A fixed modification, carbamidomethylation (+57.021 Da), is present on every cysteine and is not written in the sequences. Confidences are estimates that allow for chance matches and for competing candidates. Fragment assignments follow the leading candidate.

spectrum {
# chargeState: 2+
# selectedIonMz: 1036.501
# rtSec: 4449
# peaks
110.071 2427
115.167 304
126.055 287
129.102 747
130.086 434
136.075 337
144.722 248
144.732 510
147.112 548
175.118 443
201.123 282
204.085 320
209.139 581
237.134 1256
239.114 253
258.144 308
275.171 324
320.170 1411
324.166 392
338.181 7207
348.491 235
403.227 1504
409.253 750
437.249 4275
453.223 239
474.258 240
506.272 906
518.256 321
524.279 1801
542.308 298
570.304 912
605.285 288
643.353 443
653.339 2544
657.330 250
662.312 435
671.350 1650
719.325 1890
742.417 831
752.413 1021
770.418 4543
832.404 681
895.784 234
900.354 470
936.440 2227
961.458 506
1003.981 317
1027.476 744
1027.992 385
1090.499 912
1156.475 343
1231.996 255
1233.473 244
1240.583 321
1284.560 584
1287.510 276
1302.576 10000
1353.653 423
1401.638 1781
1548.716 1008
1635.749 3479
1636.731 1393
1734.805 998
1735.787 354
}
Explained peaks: 147.112 = y1 +K, 275.171 = y2 +Q, 403.227 = y4 +GA, 518.256 = y5 +D, 605.285 = y6 +S, 662.312 = y7 +G, 719.325 = y8 +G, 832.404 = y9 +I, 961.458 = y10 +E, 1090.499 = y11 +E, 1302.576 = y13 +PD, 1401.638 = y14 +V, 1548.716 = y15 +F, 1635.749 = y16 +S, 1734.805 = y17 +V, 936.440 = y18(2+) +H, 201.123 = b2 +SI, 338.181 = b3 +H, 437.249 = b4 +V, 524.279 = b5 +S, 671.350 = b6 +F, 770.418 = b7 +V, 1240.583 = b11, 1353.653 = b12 +I, 129.102 = y1-H2O, 130.086 = y1-NH3, 258.144 = y2-NH3, 1284.560 = y13-H2O, 320.170 = b3-H2O, 506.272 = b5-H2O, 653.339 = b6-H2O, 752.413 = b7-H2O, 409.253 = a4, 643.353 = a6, 1027.992 = prec-NH3(2+), 209.139 = internal HV-CO, 237.134 = internal HV, 324.166 = internal HVS, 110.071 = immonium H
Match: SIHVSFVPDEEIGGSDGAQK
Confidence in the match: 99%
PTMs: none
Formula: C89H138N24O33
Theoretical neutral mass: 2070.9858 Da
Explained intensity: 86%
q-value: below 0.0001
Protein's organism: Marchantia polymorpha
Precursor neutral mass: 2070.987 Da

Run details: Sample source (organism): Marchantia polymorpha. Sample conditions: run type: fraction series; material: thallus with rhizoids; pooled conditions: Tak-1, Tak-2, Mpfer-1, Mpmri-1; extract: strong cation exchange fractionation; fraction: SCX fraction 8. Digested with trypsin. Spectra from Q Exactive Plus, fragmentation method HCD.